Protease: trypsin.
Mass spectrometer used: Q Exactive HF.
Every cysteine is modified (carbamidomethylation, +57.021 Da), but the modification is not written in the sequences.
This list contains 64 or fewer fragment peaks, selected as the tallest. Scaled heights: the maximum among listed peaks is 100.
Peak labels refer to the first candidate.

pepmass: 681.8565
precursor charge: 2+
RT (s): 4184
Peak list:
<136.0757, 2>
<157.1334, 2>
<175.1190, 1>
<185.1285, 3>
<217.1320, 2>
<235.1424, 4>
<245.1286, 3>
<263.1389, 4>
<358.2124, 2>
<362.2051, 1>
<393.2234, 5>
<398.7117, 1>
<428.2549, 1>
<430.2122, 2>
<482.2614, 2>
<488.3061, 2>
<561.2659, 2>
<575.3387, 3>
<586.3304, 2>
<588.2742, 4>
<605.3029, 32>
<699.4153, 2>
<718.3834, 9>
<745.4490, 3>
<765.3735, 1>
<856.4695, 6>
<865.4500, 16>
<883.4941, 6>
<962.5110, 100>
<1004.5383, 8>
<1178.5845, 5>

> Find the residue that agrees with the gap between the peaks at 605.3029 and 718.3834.
The difference is 113.0805, which corresponds to leucine or isoleucine (L/I), residue mass 113.0841.

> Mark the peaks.
175.1190 [y1 +R], 393.2234 [y3 +AF], 605.3029 [y5 +PD], 718.3834 [y6 +L], 865.4500 [y7 +F], 962.5110 [y8 +P], 1178.5845 [y10 +TD], 185.1285 [b2 +LA], 588.2742 [y5-NH3], 157.1334 [a2], 217.1320 [int. PF-CO], 245.1286 [int. PF], 358.2124 [int. PFL]

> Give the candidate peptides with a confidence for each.
LATDPFLPDAFR
Estimated confidence: 0.99

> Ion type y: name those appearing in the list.
y1, y3, y5, y6, y7, y8 and y10.

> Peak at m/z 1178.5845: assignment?
You are looking at y10 at m/z 1178.5845, which corresponds to the last 10 residues (TDPFLPDAFR), charge 1+.

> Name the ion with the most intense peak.
Assignment for m/z 962.5110: y8, i.e. the last 8 residues (PFLPDAFR), charge 1+.